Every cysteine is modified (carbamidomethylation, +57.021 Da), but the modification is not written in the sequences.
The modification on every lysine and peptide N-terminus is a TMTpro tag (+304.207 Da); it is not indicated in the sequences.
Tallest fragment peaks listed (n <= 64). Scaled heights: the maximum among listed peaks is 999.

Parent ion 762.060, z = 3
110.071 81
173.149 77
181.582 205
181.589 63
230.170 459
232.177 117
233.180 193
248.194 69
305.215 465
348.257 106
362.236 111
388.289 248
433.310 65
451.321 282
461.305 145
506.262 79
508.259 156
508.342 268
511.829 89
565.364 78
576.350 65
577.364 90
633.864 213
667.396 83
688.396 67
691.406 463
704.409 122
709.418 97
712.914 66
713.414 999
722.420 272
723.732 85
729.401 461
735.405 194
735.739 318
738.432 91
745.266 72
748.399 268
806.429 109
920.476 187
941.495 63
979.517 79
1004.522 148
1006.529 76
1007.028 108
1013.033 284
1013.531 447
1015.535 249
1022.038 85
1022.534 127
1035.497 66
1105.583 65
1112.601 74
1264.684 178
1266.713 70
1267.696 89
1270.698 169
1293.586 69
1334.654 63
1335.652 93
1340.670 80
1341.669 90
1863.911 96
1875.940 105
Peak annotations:
451.321  y(1) +K
508.342  y(2) +G
362.236  b(1) +G
461.305  b(2) +V
511.829  b(4)^2 +KE
576.350  b(5)^2 +E
1266.713  b(6) +D
633.864  b(6)^2
748.399  b(8)^2 +ND
577.364  y(3)-98
691.406  y(5)-98
806.429  y(6)-98
920.476  y(7)-98
1035.497  y(8)-98
1293.586  y(10)-98
433.310  a(2)
729.401  prec-98^3
305.215  intact tag
Candidate peptides:
1. GVKEEDNDGGS[Phospho]GK [0.99]
PTMs: phosphorylation on S11
Share of listed intensity explained: 33%
Cleavages seen: 8 of 12
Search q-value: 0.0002
From protein: Pre-mRNA-splicing helicase BRR2, putative (PF3D7_0422500, Q8IFP1)
Taxon: Plasmodium falciparum
Residues the ladder does not order: K3-E4, N7-D8, G9-S11

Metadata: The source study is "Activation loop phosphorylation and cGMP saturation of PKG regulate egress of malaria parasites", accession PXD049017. Species of origin: Plasmodium falciparum 3D7. The sample: strain: 3D7; material: schizonts; treatment: compound 2 for 2 h then washout for 15 min; extract: phosphopeptides (SMOAC TiO2 and Fe-NTA), high pH reversed-phase fraction; tmt mix: PKG-GFP control, pkg T695A and pkg T695E lines (rapamycin treated), 3 biological x 2 technical replicates; fraction: 4. Digest: trypsin. Mass spectrometer Orbitrap Eclipse, fragmentation HCD.